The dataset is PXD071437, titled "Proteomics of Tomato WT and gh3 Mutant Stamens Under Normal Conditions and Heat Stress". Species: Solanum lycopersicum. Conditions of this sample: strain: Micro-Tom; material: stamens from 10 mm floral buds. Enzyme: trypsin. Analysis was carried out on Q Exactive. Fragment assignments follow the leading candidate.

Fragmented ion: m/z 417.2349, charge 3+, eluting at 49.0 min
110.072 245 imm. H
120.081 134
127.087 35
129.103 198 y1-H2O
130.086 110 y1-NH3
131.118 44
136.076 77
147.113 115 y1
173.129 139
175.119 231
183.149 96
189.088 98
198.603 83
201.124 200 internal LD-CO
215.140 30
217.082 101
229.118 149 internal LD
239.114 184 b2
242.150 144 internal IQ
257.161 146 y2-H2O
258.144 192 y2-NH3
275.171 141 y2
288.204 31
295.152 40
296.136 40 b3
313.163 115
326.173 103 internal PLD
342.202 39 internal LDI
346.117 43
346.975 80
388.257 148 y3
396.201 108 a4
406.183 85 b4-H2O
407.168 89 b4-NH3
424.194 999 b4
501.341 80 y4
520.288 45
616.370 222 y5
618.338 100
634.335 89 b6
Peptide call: HTGQPLDIIQK (very strong)
Chemical formula: C55H92N16O17
Error: +0.2 ppm
Backbone bonds with an ion: 8 of 10
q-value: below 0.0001
Source protein: ATP-dependent Clp protease proteolytic subunit (LOC101262101, A0A3Q7FYJ3)
Position in protein: 181-191
Species: Solanum lycopersicum
Order taken from the database: H1-T2, P5-L6